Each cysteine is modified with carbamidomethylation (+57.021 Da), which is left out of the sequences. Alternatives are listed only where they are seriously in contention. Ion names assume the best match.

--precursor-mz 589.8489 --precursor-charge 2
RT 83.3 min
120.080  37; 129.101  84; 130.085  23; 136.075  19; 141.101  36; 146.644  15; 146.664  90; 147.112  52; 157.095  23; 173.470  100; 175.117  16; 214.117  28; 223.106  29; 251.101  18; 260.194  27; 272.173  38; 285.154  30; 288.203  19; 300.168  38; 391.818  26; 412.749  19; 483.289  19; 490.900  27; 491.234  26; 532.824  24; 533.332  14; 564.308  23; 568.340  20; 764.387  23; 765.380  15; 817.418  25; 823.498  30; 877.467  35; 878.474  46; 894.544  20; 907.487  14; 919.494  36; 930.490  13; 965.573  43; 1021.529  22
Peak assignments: y1 at 147.11 | y2 at 260.19 | y7 at 823.50 | y9 at 965.57 | y9^2 at 483.29 | y10^2 at 532.82 | b2 at 214.12 | b3 at 285.15 | b9 at 919.49 | y1-H2O at 129.10 | y1-NH3 at 130.09
Assignment: [+43.0058]-AVAAHLLEAIK, probability 80%
Neutral mass: 1177.683 Da

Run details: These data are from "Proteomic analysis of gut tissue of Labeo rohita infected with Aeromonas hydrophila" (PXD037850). Sampled organism(s): Labeo rohita. Recorded for this sample: material: intestine tissue; treatment: vehicle (PBS injection); time: 48 hours post infection. The proteins were cleaved with trypsin. These are HCD spectra acquired on Orbitrap Fusion.